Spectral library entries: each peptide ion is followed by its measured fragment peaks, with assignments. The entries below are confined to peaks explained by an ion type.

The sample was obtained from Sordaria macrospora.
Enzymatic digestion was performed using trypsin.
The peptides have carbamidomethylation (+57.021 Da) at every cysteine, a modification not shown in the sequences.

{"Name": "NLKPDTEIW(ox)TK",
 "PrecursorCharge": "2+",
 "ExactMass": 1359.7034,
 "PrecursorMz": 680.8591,
 "ms2": {"129.102": [0.68, "y1-H2O"],"130.086": [0.03, "y1-NH3"],"147.113": [0.06, "y1"],"200.139": [0.36, "a2"],"228.134": [0.11, "b2"],"230.149": [0.01, "y2-H2O"],"242.186": [0.04, "int LK"],"248.160": [0.08, "y2"],"314.135": [0.02, "int PDT"],"339.201": [0.04, "b3-NH3"],"432.222": [0.04, "y3-H2O"],"443.177": [0.06, "int PDTE"],"450.234": [0.11, "y3"],"503.244": [0.03, "y8++"],"556.261": [0.05, "int PDTEI"],"558.295": [0.02, "y9-H2O++"],"558.783": [0.02, "y9-NH3++"],"563.318": [0.06, "y4"],"567.295": [0.11, "y9++"],"671.853": [0.01, "precursor-H2O++"],"672.344": [0.04, "precursor-NH3++"],"692.359": [0.01, "y5"],"758.334": [0.06, "int PDTEIW(ox)"],"793.412": [0.09, "y6"],"798.396": [0.02, "b7"],"908.439": [0.04, "y7"],"911.484": [0.05, "b8"],"987.480": [0.08, "y8-H2O"],"1005.488": [1.00, "y8"],"1113.553": [0.01, "b9"],"1133.585": [0.11, "y9"]}}
Probability correct: 90%